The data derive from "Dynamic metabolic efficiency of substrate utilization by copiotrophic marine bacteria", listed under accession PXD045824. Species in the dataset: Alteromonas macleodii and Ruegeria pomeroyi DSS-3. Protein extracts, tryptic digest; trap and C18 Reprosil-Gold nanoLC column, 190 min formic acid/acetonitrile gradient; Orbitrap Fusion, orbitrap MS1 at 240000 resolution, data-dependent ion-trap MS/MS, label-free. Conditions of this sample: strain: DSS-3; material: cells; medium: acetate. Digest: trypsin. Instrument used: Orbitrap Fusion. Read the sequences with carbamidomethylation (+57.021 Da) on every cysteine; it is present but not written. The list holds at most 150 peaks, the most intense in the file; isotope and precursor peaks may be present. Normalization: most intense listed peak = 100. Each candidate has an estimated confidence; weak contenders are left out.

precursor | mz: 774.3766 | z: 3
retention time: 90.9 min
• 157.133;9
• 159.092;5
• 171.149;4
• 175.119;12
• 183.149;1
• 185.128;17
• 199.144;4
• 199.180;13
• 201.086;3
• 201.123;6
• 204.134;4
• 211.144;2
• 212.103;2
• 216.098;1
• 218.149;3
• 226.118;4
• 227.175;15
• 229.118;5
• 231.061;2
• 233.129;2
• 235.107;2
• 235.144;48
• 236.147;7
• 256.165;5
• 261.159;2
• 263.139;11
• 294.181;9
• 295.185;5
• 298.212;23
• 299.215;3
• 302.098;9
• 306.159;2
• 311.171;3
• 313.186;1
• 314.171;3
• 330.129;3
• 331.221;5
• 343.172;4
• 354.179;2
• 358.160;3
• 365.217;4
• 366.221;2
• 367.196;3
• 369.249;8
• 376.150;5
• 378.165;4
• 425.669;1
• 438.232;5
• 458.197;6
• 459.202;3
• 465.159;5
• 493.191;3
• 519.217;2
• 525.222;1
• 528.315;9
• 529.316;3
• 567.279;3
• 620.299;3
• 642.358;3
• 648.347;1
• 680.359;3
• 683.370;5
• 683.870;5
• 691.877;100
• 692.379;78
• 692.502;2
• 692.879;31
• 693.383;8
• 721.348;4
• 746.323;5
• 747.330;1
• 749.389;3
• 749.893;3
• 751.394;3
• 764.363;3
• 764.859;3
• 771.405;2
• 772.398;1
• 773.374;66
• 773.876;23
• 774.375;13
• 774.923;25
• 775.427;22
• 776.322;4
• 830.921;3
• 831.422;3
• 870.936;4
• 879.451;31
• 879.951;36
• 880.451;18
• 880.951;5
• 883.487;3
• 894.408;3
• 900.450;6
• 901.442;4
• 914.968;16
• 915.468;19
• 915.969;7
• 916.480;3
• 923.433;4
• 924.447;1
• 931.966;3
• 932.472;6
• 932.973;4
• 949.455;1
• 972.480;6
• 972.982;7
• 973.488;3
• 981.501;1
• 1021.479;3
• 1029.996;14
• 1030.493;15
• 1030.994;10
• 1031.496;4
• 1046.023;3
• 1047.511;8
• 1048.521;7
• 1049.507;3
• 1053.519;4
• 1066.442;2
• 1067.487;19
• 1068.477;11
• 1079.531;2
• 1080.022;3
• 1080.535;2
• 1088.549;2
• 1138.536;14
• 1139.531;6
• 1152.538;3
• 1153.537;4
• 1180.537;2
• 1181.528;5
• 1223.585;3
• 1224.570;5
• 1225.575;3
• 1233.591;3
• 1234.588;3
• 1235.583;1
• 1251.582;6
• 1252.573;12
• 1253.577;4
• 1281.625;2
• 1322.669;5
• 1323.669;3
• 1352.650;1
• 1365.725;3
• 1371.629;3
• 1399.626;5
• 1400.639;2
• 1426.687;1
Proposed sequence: YVDDAPYDPQQSIQQLERR (confidence 0.99)
Modified residues: none
Calculated mass: 2320.1084 Da
Precursor error: -0.2 ppm
Share of listed intensity explained: 49%
Cleavages seen: 10 of 18
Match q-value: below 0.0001
Protein: Oligopeptide ABC transporter, permease protein (SPO0558, Q5LVY6)
Location: 9-27
Precursor neutral mass: 2320.108 Da
What each peak is: y1 (175.119), a2 (235.144), a2+i (236.147), b2 (263.139), int(DDA) (302.098), int(VDD) (330.129), y2 (331.221), int(PQQ) (354.179), int(PYD) (376.150), b3 (378.165), b4 (493.191), y11-NH3(2+) (683.370), y11-NH3(2+)+i (683.870), y11(2+) (691.877), y11(2+)+i (692.379), y11(2+)+2i (692.879), y11(2+)+3i (693.383), y12(2+) (749.389), y12(2+)+i (749.893), prec(3+) (774.375), y13(2+) (830.921), y13(2+)+i (831.422), y14-NH3(2+) (870.936), y14(2+) (879.451), y14(2+)+i (879.951), y14(2+)+2i (880.451), y14(2+)+3i (880.951), y15(2+) (914.968), y15(2+)+i (915.468), y15(2+)+2i (915.969), y16(2+) (972.480), y16(2+)+i (972.982), y16(2+)+2i (973.488), y17-NH3(2+) (1021.479), y17(2+) (1029.996), y17(2+)+i (1030.493), y17(2+)+2i (1030.994), y17(2+)+3i (1031.496), y18(2+) (1079.531), y11-NH3 (1365.725)
Probably mixed in: LIALAGSGDAIEAYGK, 2+, precursor 774.91. Ions: y2 (204.134), b2 (227.175), b3 (298.212), y3 (367.196), y4 (438.232), y5 (567.279), y6 (680.359), y7 (751.394), y12 (1138.536)